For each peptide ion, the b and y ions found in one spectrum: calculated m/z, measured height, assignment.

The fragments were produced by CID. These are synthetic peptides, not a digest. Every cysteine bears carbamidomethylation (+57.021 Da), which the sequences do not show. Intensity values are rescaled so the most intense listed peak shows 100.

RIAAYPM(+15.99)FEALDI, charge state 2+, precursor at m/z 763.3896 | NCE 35
247.129 4 y2
341.230 4 b3
360.213 3 y3
412.267 10 b4
431.250 3 y4
483.747 1 b8^2
548.268 10 b9^2
560.293 3 y5
575.330 70 b5
583.787 69 b10^2
640.329 100 b11^2
672.383 2 b6
697.842 100 b12^2
707.361 5 y6
819.418 7 b7
951.449 43 y8
966.487 9 b8
1095.529 17 b9
1114.513 8 y9
1166.566 21 b10
1185.550 3 y10
1256.587 1 y11
1279.650 16 b11
1394.677 2 b12

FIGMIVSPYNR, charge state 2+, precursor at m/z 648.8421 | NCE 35
261.160 8 b2
289.162 1 y2
318.181 14 b3
449.222 24 b4
490.255 2 y8^2
518.766 7 y9^2
549.278 42 y4
562.306 42 b5
575.308 2 y10^2
636.310 94 y5
661.374 22 b6
735.378 100 y6
748.406 14 b7
848.462 49 y7
979.503 5 y8
1036.524 41 y9
1122.565 1 b10
1149.609 2 y10

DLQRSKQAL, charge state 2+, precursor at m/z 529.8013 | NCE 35
203.139 7 y2
229.118 10 b2
331.198 9 y3
351.716 2 y6^2
357.177 4 b3
364.706 3 b6^2
415.746 25 y7^2
428.735 77 b7^2
459.293 6 y4
464.254 100 b8^2
472.288 91 y8^2
513.278 27 b4
546.325 8 y5
600.310 13 b5
702.426 15 y6
728.405 95 b6
830.484 15 y7
856.464 15 b7

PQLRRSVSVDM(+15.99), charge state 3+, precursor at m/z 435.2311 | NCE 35
166.053 2 y1
226.119 10 b2
339.203 6 b3
369.722 10 b6^2
380.149 3 y3
483.245 12 y8^2
512.307 2 b9^2
539.787 100 y9^2
566.249 6 y5
569.820 8 b10^2
603.817 32 y10^2
738.437 22 b6

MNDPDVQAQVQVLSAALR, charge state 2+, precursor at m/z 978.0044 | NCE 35
288.203 2 y2
359.240 9 y3
361.118 4 b3
430.277 9 y4
517.309 38 y5
542.827 2 y10^2
573.197 5 b5
630.393 43 y6
642.375 2 y12^2
672.266 32 b6
729.462 25 y7
749.423 1 y14^2
797.949 100 y15^2
800.324 32 b7
855.463 30 y16^2
857.520 62 y8
871.361 22 b8
912.484 5 y17^2
956.589 44 y9
999.420 12 b9
1084.647 49 y10
1098.488 23 b10
1155.684 80 y11
1226.547 11 b11
1283.743 92 y12
1325.615 23 b12
1382.811 17 y13
1438.699 20 b13
1497.838 3 y14
1525.732 6 b14
1594.891 9 y15
1596.769 9 b15
1667.806 4 b16
1709.918 1 y16
1780.890 6 b17

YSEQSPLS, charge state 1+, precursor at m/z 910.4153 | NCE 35
316.187 16 y3
380.145 3 b3
403.219 20 y4
508.204 8 b4
531.277 8 y5
595.236 100 b5
660.320 7 y6
692.289 3 b6
805.373 79 b7

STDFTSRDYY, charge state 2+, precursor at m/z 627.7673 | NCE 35
182.081 11 y1
189.087 3 b2
304.114 15 b3
345.145 17 y2
451.182 11 b4
455.699 4 b8^2
460.171 5 y3
533.727 15 y8^2
537.230 73 b9^2
552.230 13 b5
584.251 4 y9^2
616.273 8 y4
639.262 1 b6
703.305 40 y5
795.363 21 b7
804.352 53 y6
910.390 32 b8
951.421 21 y7
1066.448 32 y8
1073.453 100 b9

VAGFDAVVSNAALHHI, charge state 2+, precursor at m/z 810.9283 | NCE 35
269.161 7 y2
375.203 2 b4
406.220 11 y3
431.730 1 y8^2
481.264 1 y9^2
490.230 11 b5
519.304 9 y4
530.799 1 y10^2
561.267 16 b6
566.317 4 y11^2
590.341 14 y5
623.831 8 y12^2
660.335 29 b7
661.378 16 y6
676.852 2 b14^2
697.365 10 y13^2
725.875 32 y14^2
745.381 31 b15^2
759.404 14 b8
761.394 11 y15^2
775.421 22 y7
846.436 2 b9
862.453 79 y8
960.479 3 b10
961.521 100 y9
1031.516 9 b11
1060.590 34 y10
1102.553 6 b12
1131.627 21 y11
1215.637 4 b13
1246.654 16 y12
1352.696 9 b14
1393.722 1 y13
1450.744 2 y14

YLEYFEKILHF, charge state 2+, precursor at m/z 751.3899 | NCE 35
277.155 19 b2
303.145 22 y2
329.208 3 y5^2
393.729 2 y6^2
406.197 15 b3
416.229 6 y3
467.263 2 y7^2
487.237 2 b7^2
529.313 11 y4
548.795 9 y8^2
569.261 7 b4
600.321 1 b9^2
613.316 24 y9^2
657.408 18 y5
668.850 100 b10^2
669.858 11 y10^2
716.329 6 b5
786.451 16 y6
845.372 9 b6
933.519 25 y7
973.467 6 b7
1086.551 15 b8
1096.583 30 y8
1199.635 33 b9
1225.625 15 y9

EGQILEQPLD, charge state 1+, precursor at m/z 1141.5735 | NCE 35
344.182 2 y3
428.214 1 b4
472.240 10 y4
541.298 6 b5
601.283 3 y5
670.341 12 b6
714.367 6 y6
798.399 100 b7
827.451 6 y7
895.452 5 b8
955.509 2 y8
1008.536 35 b9

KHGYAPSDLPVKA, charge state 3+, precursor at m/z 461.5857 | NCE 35
207.639 6 y4^2
218.150 5 y2
264.181 3 y5^2
266.161 2 b2
279.145 5 b5^2
317.218 2 y3
323.183 1 b3
327.672 9 b6^2
371.188 11 b7^2
414.271 100 y4
428.701 29 b8^2
449.256 15 y9^2
485.243 61 b9^2
486.246 7 b4
527.355 9 y5
533.769 6 b10^2
557.283 19 b5
559.298 2 y11^2
583.304 19 b11^2
627.828 8 y12^2
642.382 9 y6
647.351 4 b12^2
729.414 6 y7
741.368 2 b7
826.467 5 y8
856.395 5 b8
969.479 3 b9

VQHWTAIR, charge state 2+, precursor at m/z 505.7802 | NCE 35
175.119 6 y1
228.134 10 b2
230.648 3 y4^2
288.203 3 y2
323.687 3 y5^2
326.664 2 b5^2
359.240 6 y3
365.193 12 b3
392.217 100 y6^2
418.724 4 b7^2
456.246 9 y7^2
460.288 13 y4
551.273 7 b4
646.367 28 y5
652.320 6 b5
723.357 2 b6
783.426 44 y6
836.441 6 b7
911.485 1 y7